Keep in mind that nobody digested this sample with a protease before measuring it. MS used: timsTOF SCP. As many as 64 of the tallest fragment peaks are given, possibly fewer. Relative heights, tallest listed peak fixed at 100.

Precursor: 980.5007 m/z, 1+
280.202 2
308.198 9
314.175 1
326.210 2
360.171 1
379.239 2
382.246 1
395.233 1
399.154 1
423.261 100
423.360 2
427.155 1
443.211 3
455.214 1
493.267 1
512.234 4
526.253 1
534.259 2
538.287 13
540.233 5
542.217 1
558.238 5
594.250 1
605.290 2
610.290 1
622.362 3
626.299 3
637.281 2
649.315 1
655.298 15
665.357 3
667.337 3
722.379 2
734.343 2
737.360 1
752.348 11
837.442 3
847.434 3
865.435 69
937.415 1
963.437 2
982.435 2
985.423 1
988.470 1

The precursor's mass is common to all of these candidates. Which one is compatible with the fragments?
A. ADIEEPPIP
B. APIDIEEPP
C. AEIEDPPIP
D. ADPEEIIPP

Option C, AEIEDPPIP. Matched fragment ions of the b and y series: 6 for A, 1 for B, 10 for C and 4 for D.

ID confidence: very strong
Peak assignments: 326.210 [y3] | 423.261 [y4] | 538.287 [y5] | 667.337 [y6] | 314.175 [b3] | 443.211 [b4] | 558.238 [b5] | 655.298 [b6] | 752.348 [b7] | 865.435 [b8] | 308.198 [y3-H2O] | 649.315 [y6-H2O] | 540.233 [b5-H2O] | 637.281 [b6-H2O] | 734.343 [b7-H2O] | 847.434 [b8-H2O] | 837.442 [a8] | 455.214 [int(IEDP)]